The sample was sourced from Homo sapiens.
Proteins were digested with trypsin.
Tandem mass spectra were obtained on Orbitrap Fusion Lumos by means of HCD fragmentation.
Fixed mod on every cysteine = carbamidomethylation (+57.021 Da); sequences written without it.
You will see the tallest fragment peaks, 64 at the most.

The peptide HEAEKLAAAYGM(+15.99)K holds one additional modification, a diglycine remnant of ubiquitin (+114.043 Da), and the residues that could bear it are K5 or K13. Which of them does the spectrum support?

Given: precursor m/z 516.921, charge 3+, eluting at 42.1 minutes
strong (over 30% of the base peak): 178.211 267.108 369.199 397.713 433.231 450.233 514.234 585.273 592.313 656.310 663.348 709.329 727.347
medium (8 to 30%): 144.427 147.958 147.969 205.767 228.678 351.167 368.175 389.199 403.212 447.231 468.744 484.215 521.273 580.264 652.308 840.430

The site is K5: HEAEK(+114.04)LAAAYGM(+15.99)K. Checked against y6 at 656.310, b5 at 709.329 and y7 at 727.347: K5 fits, no fit for K13.

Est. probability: 0.99
Explained peaks: b2 267.108 | y3 351.167 | b7++ 447.231 | y4-CH4SO 450.233 | y4 514.234 | y5-CH4SO 521.273 | y5 585.273 | y6-CH4SO 592.313 | y6 656.310 | y7-CH4SO 663.348 | b5 709.329 | y7 727.347 | y8 840.430